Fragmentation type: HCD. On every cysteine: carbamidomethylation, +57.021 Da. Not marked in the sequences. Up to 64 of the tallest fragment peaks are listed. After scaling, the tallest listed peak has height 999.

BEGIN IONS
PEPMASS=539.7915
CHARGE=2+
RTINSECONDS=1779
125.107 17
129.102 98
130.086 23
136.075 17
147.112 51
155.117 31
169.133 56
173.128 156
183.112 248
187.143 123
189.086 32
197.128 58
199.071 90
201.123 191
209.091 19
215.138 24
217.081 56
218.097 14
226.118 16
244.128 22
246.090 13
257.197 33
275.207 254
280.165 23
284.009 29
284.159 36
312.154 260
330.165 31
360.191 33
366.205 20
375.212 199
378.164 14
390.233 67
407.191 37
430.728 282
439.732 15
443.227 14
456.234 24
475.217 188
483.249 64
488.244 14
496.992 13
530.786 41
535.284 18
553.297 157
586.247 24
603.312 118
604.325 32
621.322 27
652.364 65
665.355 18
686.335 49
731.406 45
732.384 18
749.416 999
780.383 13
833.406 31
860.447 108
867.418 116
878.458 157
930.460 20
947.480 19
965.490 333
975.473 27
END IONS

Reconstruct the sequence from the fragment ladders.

The uncharged mass of the precursor at m/z 539.7915 (2+) is 1077.568 Da.

y series read C-terminus first; origin at water plus a proton (19.018):
y1 147.112: +128.094 = K
y2 275.207: +128.095 = K
y3 390.233: +115.026 = D
y4 553.297: +163.064 = Y
y5 652.364: +99.067 = V
y6 749.416: +97.052 = P
y7 878.458: +129.042 = E
y8 965.490: +87.032 = S
Whole peptide (MH+) minus the last y ion: 113.09 = L/I

From a start of one proton (1.007), the b ions read from the N-terminal end:
b2 201.123: +200.116 = a gap that could be L/I + S, or T + V
b3 330.165: +129.042 = E

The peptide assignment is LSEPVYDKK, for which the calculated mass is 1077.571 Da. The masses do not tell L from I, so that choice is not read from the ladders.

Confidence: 0.99
Annotated peaks:
mz,ion
749.416,y6
965.490,y8
430.728,y7-H2O^2
312.154,b3-H2O
275.207,y2
183.112,b2-H2O
375.212,y6^2
201.123,b2
475.217,int(PVYD)
553.297,y4
878.458,y7
173.128,a2
603.312,int(PVYDK)
860.447,y7-H2O
129.102,y1-H2O
199.071,int(SE-H2O)
390.233,y3
652.364,y5
483.249,y8^2
197.128,int(PV)
217.081,int(SE)
169.133,int(PV-CO)
147.112,y1
731.406,y6-H2O
530.786,parent-H2O^2
407.191,int(YDK)
360.191,int(PVY)
257.197,y2-H2O
189.086,int(SE-CO)
330.165,b3
130.086,y1-NH3
244.128,int(DK)
366.205,y6-H2O^2
947.480,y8-H2O
535.284,y4-H2O
732.384,y6-NH3
136.075,Imm-Y
439.732,y7^2
378.164,int(VYD)